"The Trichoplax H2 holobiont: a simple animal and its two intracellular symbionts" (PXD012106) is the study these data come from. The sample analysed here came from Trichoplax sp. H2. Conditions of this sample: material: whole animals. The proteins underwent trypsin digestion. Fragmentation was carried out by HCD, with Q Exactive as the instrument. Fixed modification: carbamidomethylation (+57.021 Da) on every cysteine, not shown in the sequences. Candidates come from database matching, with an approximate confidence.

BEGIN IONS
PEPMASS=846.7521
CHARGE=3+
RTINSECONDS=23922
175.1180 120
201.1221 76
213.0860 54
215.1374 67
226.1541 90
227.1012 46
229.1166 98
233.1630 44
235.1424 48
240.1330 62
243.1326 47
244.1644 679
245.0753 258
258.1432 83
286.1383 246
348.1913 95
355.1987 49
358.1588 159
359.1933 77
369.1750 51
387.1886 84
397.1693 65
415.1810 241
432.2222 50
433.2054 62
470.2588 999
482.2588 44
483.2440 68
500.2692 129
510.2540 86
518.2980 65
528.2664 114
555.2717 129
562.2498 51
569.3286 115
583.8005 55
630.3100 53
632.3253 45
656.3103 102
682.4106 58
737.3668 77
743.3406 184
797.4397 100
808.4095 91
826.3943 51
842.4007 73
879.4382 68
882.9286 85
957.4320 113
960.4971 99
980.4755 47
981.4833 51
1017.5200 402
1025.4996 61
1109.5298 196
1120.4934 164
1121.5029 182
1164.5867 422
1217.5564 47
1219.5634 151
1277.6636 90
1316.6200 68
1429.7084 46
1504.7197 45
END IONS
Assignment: KPFPDCVSGATGVIPEDHLFHSK - tentative, 60%; alternatively anything else - tentative, 40%
Observed mass: 2537.234 Da
Fragment ions: 226.1541 [b2], 555.2717 [y9^2+], 826.3943 [b7-H2O], 1109.5298 [y9], 1217.5564 [b12], 1316.6200 [b13], 1429.7084 [b14]